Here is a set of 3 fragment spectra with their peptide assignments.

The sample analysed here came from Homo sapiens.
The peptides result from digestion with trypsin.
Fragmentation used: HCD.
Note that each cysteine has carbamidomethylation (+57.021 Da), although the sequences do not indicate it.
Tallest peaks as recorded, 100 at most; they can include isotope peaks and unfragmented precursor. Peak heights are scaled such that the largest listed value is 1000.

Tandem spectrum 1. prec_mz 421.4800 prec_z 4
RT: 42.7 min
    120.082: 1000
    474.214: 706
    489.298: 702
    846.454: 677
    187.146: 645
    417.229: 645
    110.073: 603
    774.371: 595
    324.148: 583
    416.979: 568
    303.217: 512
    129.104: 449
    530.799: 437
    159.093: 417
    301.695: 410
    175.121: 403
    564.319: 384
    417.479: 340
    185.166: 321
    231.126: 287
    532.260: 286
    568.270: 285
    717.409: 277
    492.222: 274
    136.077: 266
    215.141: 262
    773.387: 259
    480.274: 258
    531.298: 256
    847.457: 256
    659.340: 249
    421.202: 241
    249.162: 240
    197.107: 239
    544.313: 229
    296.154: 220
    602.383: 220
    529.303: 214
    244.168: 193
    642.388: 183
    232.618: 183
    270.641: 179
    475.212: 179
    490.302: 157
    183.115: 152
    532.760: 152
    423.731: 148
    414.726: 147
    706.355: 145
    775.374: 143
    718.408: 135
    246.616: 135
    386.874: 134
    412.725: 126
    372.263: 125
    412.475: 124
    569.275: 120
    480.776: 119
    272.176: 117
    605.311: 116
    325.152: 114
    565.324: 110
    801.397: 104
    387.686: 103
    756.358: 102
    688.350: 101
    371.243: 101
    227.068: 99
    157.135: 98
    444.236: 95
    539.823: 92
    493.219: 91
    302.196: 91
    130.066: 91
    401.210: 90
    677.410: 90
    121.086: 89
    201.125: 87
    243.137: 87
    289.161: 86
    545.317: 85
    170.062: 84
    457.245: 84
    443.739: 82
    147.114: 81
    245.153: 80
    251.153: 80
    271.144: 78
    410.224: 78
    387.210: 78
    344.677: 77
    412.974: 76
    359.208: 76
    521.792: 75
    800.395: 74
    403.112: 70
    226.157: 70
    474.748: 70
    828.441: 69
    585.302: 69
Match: EDKHITIEDLWKR 0.99
What each peak is:
| m/z | ion |
|---|---|
| 489.298 | y3 |
| 846.454 | y6 |
| 417.229 | prec-H2O⁴⁺ iso1 |
| 110.073 | immonium H |
| 416.979 | prec-H2O⁴⁺ |
| 303.217 | y2 |
| 530.799 | y8²⁺ |
| 159.093 | immonium W |
| 301.695 | y4²⁺ |
| 175.121 | y1 |
| 417.479 | prec-H2O⁴⁺ iso2 |
| 532.260 | b9-H2O²⁺ |
| 717.409 | y5 |
| 492.222 | b4-H2O |
| 480.274 | y7²⁺ |
| 531.298 | y8²⁺ iso1 |
| 847.457 | y6 iso1 |
| 602.383 | y4 |
| 490.302 | y3 iso1 |
| 532.760 | b9-H2O²⁺ iso1 |
| 423.731 | y6²⁺ |
| 414.726 | y6-H2O²⁺ |
| 706.355 | b6-H2O |
| 718.408 | y5 iso1 |
| 246.616 | b4-H2O²⁺ |
| 480.776 | y7²⁺ iso1 |
| 605.311 | b5-H2O |
| 227.068 | b2-H2O |
| 302.196 | y4²⁺ iso1 |
| 245.153 | y3²⁺ |
| 410.224 | b7-H2O²⁺ |
| 359.208 | y5²⁺ |
| 521.792 | y8-H2O²⁺ |
| 474.748 | b8-H2O²⁺ |
| 828.441 | y6-H2O |

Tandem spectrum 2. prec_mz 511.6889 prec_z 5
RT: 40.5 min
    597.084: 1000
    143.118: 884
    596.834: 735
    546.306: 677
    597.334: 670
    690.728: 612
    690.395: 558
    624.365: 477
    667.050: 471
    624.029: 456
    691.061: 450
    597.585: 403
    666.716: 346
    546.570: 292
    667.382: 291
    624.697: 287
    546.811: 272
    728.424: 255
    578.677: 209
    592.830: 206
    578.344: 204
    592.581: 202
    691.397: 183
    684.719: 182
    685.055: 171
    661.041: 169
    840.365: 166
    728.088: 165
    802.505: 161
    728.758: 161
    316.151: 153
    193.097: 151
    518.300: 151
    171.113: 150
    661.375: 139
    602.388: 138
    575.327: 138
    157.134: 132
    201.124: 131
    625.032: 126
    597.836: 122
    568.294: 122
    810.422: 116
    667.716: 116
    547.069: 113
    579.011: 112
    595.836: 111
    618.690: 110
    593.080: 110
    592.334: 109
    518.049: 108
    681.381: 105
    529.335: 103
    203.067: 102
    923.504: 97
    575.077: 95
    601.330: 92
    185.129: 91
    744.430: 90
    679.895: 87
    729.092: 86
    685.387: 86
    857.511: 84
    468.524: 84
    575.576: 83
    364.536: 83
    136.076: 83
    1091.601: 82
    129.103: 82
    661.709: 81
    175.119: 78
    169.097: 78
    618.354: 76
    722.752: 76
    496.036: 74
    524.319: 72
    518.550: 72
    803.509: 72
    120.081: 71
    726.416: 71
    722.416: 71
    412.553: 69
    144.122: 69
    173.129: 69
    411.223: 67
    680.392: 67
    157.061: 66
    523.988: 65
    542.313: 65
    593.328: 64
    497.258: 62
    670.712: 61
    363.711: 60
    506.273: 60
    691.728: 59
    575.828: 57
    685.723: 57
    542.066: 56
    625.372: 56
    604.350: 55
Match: GISDLAQHYLMRANITAIRRVR 0.90
What each peak is:
| m/z | ion |
|---|---|
| 143.118 | a2 |
| 690.728 | y17³⁺ iso1 |
| 690.395 | y17³⁺ |
| 624.365 | y15³⁺ iso1 |
| 667.050 | y16³⁺ iso1 |
| 624.029 | y15³⁺ |
| 691.061 | y17³⁺ iso2 |
| 666.716 | y16³⁺ |
| 667.382 | y16³⁺ iso2 |
| 624.697 | y15³⁺ iso2 |
| 728.424 | y18³⁺ iso1 |
| 578.677 | y14³⁺ iso1 |
| 578.344 | y14³⁺ |
| 691.397 | y17³⁺ iso3 |
| 728.088 | y18³⁺ |
| 728.758 | y18³⁺ iso2 |
| 316.151 | internal-ISD |
| 171.113 | b2 |
| 625.032 | y15³⁺ iso3 |
| 667.716 | y16³⁺ iso3 |
| 579.011 | y14³⁺ iso2 |
| 729.092 | y18³⁺ iso3 |
| 136.076 | immonium Y |
| 175.119 | y1 |
| 524.319 | y13³⁺ iso1 |
| 144.122 | a2 iso1 |
| 523.988 | y13³⁺ |

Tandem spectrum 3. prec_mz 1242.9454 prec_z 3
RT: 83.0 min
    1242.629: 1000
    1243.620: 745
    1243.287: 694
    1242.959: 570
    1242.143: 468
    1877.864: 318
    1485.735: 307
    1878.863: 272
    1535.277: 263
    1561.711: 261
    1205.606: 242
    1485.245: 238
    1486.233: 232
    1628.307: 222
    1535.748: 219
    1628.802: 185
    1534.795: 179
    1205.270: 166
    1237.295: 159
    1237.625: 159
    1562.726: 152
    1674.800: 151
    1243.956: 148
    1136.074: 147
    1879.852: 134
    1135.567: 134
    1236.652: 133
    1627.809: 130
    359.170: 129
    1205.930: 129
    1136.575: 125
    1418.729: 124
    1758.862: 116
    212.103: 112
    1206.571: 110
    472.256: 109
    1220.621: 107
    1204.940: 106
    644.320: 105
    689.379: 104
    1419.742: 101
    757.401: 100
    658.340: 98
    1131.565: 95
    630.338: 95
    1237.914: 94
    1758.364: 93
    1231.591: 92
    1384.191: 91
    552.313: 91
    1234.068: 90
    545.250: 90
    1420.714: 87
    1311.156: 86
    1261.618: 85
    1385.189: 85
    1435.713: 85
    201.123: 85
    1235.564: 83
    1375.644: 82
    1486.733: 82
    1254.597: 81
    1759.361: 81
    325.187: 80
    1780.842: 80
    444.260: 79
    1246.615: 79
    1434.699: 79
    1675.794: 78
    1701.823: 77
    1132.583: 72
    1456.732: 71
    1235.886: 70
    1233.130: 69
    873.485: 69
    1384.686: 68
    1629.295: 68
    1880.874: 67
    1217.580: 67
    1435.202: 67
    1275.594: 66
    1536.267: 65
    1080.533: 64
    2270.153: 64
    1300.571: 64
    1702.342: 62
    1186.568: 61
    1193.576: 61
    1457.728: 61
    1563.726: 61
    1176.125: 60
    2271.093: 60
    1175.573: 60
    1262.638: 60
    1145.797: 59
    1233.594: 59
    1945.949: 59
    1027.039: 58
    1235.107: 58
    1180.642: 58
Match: IPNFWVTTFVNHPQVSALLGEEDEEALHYLTR with an M+1 precursor 0.90
What each peak is:
| m/z | ion |
|---|---|
| 1242.629 | prec³⁺ |
| 1243.620 | prec³⁺ iso3 |
| 1243.287 | prec³⁺ iso2 |
| 1242.959 | prec³⁺ iso1 |
| 1485.735 | y26²⁺ iso1 |
| 1561.711 | y13 |
| 1485.245 | y26²⁺ |
| 1486.233 | y26²⁺ iso2 |
| 1628.307 | y28²⁺ iso1 |
| 1628.802 | y28²⁺ iso2 |
| 1534.795 | y27²⁺ |
| 1562.726 | y13 iso1 |
| 1674.800 | y14 |
| 1136.074 | y20²⁺ iso1 |
| 1135.567 | y20²⁺ |
| 1627.809 | y28²⁺ |
| 359.170 | internal-PNF |
| 1136.575 | y20²⁺ iso2 |
| 1758.862 | y30²⁺ iso1 |
| 472.256 | b4 |
| 644.320 | internal-PNFWV |
| 689.379 | y5 |
| 757.401 | b6 |
| 658.340 | b5 |
| 1131.565 | y9 |
| 630.338 | a5 |
| 1758.364 | y30²⁺ |
| 1384.191 | y24²⁺ |
| 552.313 | y4 |
| 545.250 | internal-PNFW |
| 1385.189 | y24²⁺ iso2 |
| 1435.713 | y25²⁺ iso2 |
| 1375.644 | y11 |
| 1486.733 | y26²⁺ iso3 |
| 1759.361 | y30²⁺ iso2 |
| 325.187 | b3 |
| 444.260 | a4 |
| 1246.615 | y10 |
| 1434.699 | y25²⁺ |
| 1675.794 | y14 iso1 |
| 1456.732 | b12 |
| 873.485 | y7 |
| 1384.686 | y24²⁺ iso1 |
| 1629.295 | y28²⁺ iso3 |
| 1435.202 | y25²⁺ iso1 |
| 2270.153 | y20 |
| 1457.728 | b12 iso1 |
| 1563.726 | y13 iso2 |
| 1176.125 | b21²⁺ |
| 1945.949 | y17 |